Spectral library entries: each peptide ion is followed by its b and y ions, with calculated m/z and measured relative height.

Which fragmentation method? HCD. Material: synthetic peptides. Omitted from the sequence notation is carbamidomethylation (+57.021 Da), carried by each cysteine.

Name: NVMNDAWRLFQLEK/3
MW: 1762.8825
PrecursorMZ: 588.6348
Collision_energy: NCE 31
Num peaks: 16
147.113 8 y1
214.119 15 b2
276.155 5 y2
345.159 2 b3
389.239 3 y3
467.279 2 y7²⁺
517.298 3 y4
560.319 3 y8²⁺
595.838 10 y9²⁺
653.351 5 y10²⁺
664.366 2 y5
710.373 24 y11²⁺
775.893 100 y12²⁺
777.451 2 y6
825.427 6 y13²⁺
933.552 1 y7

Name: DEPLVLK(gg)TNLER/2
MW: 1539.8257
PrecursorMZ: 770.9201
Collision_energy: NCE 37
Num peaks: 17
175.119 17 y1
245.077 23 b2
304.162 5 y2
342.130 27 b3
417.246 4 y3
437.741 3 y6²⁺
455.214 12 b4
494.283 4 y7²⁺
531.289 10 y4
554.282 5 b5
632.336 37 y5
648.885 6 y10²⁺
874.474 52 y6
987.558 100 y7
1086.627 69 y8
1199.711 20 y9
1296.763 21 y10

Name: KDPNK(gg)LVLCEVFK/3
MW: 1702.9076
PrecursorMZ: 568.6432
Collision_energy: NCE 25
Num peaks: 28
147.113 4 y1
244.129 12 b2
294.181 7 y2
341.665 2 y5²⁺
349.185 13 b5²⁺
393.250 3 y3
398.207 11 y6²⁺
405.727 25 b6²⁺
447.741 6 y7²⁺
455.261 29 b7²⁺
504.283 1 y8²⁺
511.803 9 b8²⁺
522.292 5 y4
591.819 1 b9²⁺
625.352 3 y9²⁺
656.340 2 b10²⁺
682.323 37 y5
697.363 12 b5
705.874 4 b11²⁺
730.900 16 y11²⁺
779.408 3 b12²⁺
788.414 4 y12²⁺
795.407 100 y6
810.447 19 b6
894.475 55 y7
909.515 9 b7
1007.559 10 y8
1022.599 2 b8

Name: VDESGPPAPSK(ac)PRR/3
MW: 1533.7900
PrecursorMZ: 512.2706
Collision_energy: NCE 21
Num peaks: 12
215.103 40 b2
344.145 14 b3
391.735 11 y6²⁺
427.254 4 y7²⁺
431.177 8 b4
475.780 9 y8²⁺
488.199 8 b5
524.307 72 y9²⁺
552.817 70 y10²⁺
596.333 86 y11²⁺
660.855 100 y12²⁺
718.368 69 y13²⁺

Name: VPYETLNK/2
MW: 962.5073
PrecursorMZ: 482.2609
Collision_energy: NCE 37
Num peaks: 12
147.113 33 y1
197.128 22 b2
261.156 91 y2
360.192 2 b3
374.240 32 y3
432.727 76 y7²⁺
475.287 61 y4
489.234 13 b4
590.282 3 b5
604.330 73 y5
767.393 100 y6
864.446 22 y7